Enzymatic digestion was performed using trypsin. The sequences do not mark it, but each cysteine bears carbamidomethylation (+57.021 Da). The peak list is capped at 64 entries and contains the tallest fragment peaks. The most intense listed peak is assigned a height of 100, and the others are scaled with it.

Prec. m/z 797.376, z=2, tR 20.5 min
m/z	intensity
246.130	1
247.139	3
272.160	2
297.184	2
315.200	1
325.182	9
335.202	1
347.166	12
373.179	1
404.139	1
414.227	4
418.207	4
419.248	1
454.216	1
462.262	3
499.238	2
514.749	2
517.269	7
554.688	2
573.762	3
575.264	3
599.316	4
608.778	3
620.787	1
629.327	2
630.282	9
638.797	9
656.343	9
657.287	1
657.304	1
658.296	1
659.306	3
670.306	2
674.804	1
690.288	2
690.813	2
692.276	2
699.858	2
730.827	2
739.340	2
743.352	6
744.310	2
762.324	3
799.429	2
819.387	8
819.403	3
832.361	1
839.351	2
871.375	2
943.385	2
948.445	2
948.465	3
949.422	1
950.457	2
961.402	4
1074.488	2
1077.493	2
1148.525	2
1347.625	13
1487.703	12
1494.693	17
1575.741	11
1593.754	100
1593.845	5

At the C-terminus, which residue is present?
Arginine (R).

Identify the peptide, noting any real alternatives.
VFAQAEEYGHSVTR, 99%

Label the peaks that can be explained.
1593.754 -> prec, 1494.693 -> y13, 1347.625 -> y12, 347.166 -> internal FAQ, 656.343 -> y6, 638.797 -> y11²⁺, 630.282 -> y11-NH3²⁺, 517.269 -> b5, 599.316 -> y5, 418.207 -> internal FAQA, 247.139 -> b2, 462.262 -> y4, 819.403 -> y7, 1077.493 -> y9, 948.445 -> y8, 1148.525 -> y10, 739.340 -> y13-NH3²⁺

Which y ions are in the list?
y4, y5, y6, y7, y8, y9, y10, y11, y12 and y13.